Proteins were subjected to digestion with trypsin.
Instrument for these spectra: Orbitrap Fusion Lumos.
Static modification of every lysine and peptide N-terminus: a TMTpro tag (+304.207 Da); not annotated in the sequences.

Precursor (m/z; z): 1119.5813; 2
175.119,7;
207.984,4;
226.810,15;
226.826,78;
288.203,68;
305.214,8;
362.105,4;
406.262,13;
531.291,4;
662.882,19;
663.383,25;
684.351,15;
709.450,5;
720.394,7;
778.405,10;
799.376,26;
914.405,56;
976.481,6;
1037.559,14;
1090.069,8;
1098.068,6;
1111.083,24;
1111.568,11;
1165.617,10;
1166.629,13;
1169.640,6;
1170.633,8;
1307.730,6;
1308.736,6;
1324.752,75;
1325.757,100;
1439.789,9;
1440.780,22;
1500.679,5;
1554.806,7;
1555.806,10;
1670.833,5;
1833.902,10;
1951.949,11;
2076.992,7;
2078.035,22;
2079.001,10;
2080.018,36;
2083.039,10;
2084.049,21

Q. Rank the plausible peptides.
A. TYDDDPTKYQDLR, 0.99

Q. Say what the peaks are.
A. 1325.757: y8 isotope, 1324.752: y8, 288.203: y2, 914.405: b5, 799.376: b4, 663.383: y8^2 isotope, 662.882: y8^2, 684.351: b3, 1037.559: internal-PTKYQD, 406.262: b1, 1555.806: y10 isotope, 1439.789: y9, 305.214: whole tag, 175.119: y1, 1554.806: y10, 720.394: y9^2, 1308.736: y8-NH3 isotope, 1307.730: y8-NH3, 531.291: y4

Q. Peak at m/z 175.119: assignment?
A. m/z 175.119 corresponds to y1, i.e. the last residue (R), charge 1+.